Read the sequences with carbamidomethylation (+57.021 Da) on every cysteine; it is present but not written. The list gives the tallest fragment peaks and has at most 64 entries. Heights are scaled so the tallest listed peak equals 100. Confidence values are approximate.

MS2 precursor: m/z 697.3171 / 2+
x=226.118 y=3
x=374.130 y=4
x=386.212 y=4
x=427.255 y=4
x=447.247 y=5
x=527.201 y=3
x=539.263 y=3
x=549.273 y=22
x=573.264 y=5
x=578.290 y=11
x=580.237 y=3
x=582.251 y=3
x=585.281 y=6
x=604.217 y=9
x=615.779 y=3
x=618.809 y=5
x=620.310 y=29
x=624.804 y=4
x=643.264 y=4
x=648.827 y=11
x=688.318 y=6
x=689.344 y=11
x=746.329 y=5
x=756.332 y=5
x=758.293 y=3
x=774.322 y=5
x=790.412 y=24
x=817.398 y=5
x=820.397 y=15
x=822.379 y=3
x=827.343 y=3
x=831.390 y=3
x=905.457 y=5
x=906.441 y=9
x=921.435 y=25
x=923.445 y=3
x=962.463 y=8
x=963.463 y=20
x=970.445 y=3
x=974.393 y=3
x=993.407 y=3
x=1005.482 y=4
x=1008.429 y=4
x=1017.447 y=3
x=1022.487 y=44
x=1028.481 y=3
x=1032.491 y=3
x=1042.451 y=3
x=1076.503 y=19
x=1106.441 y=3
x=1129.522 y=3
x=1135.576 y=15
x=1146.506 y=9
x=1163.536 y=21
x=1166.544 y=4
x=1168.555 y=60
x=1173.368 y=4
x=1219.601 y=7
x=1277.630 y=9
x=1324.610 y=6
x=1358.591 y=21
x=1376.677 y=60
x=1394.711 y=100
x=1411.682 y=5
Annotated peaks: 374.130 = SNGD internal | 386.212 = y3+ | 549.273 = y4+ | 573.264 = y11-H2O++ | 604.217 = b6+ | 620.310 = y5+ | 746.329 = a8+ | 774.322 = b8+ | 790.412 = y7+ | 827.343 = b9-H2O+ | 962.463 = y9+ | 1008.429 = b10+ | 1076.503 = y10+ | 1146.506 = y11-NH3+ | 1163.536 = y11+
Match: TESNGDGLAYNPR, firm, 99%
Elemental formula: C57H88N18O23; Precursor mass error: -5.3 ppm; Matched intensity: 24%; Cleavages seen: 7 of 12; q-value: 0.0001; Protein: Tyrosinase copper-binding domain-containing protein (PDIGIT_LOCUS9037, A0A9W4UHT5); Species: Periconia digitata; Residues the ladder does not order: T1-E2, G5-D6, G7-L8, N11-R13

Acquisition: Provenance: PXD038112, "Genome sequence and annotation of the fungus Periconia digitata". Sample from Periconia digitata. Recorded for this sample: strain: Y3 (CNCM I-4278); material: mycelium. Digestion was done with trypsin. Instrument: timsTOF Pro.